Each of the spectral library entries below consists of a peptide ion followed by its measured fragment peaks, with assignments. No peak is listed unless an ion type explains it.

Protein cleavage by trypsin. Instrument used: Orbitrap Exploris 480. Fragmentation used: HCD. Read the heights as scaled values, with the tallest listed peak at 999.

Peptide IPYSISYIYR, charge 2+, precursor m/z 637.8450
136.074		215 "imm Y"
158.090		15 "y1-NH3"
173.126		21 "int. SI-CO"
175.117		104 "y1"
183.147		183 "a2"
201.121		25 "int. SI"
211.142		172 "b2"
223.105		21 "int. YS-CO"
233.126		555 "int. PY-CO"
251.100		39 "int. YS"
261.121		257 "int. PY"
321.153		55 "y2-NH3"
330.141		98 "int. PYS-H2O"
338.177		40 "y2"
346.171		19 "int. YSI-H2O"
348.151		184 "int. PYS"
364.181		19 "int. YSI"
374.201		30 "b3"
433.238		24 "a4"
434.236		25 "y3-NH3"
443.223		77 "b4-H2O"
461.237		46 "b4"
572.287		71 "y9-H2O 2+"
581.293		170 "y9 2+"
614.324		107 "y4"
684.333		12 "y5-NH3"
701.354		482 "y5"
711.326		11 "int. PYSISY"
814.435		249 "y6"
883.460		34 "y7-H2O"
884.439		20 "y7-NH3"
901.467		999 "y7"
1046.521		34 "y8-H2O"
1064.529		760 "y8"
1161.580		253 "y9"
Match confidence: very high, 99%

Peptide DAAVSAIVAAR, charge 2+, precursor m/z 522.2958
159.074		221 "a2"
175.117		105 "y1"
187.069		647 "b2"
258.106		624 "b3"
416.255		149 "y4"
529.339		63 "y5"
600.375		193 "y6"
687.406		999 "y7"
786.470		216 "y8"
857.507		97 "y9"
Match confidence: very high, 99%